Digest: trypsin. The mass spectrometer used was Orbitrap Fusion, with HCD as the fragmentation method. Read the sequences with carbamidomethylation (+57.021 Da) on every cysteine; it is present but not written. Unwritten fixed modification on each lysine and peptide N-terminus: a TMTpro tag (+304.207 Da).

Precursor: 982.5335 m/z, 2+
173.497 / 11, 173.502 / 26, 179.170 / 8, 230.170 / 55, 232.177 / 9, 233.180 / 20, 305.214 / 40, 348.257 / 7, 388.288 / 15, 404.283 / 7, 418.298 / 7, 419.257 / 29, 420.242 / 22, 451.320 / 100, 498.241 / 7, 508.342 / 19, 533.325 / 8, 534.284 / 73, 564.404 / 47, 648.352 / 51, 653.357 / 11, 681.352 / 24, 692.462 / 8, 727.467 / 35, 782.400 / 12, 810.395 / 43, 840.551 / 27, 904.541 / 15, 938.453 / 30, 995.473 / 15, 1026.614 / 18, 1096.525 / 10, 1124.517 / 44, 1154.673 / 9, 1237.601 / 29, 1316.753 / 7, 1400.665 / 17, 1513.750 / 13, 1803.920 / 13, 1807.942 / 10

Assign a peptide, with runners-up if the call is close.
NDFEQGELYLK
Confidence: 99%

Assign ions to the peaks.
451.320,y1 +K
564.404,y2 +L
727.467,y3 +Y
840.551,y4 +L
1026.614,y6 +GE
1154.673,y7 +Q
419.257,b1 +N
534.284,b2 +D
681.352,b3 +F
810.395,b4 +E
938.453,b5 +Q
995.473,b6 +G
1124.517,b7 +E
1237.601,b8 +L
1400.665,b9 +Y
1513.750,b10 +L
653.357,a3
782.400,a4
1096.525,a7
305.214,cleaved tag

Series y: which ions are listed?
y1, y2, y3, y4, y6 and y7.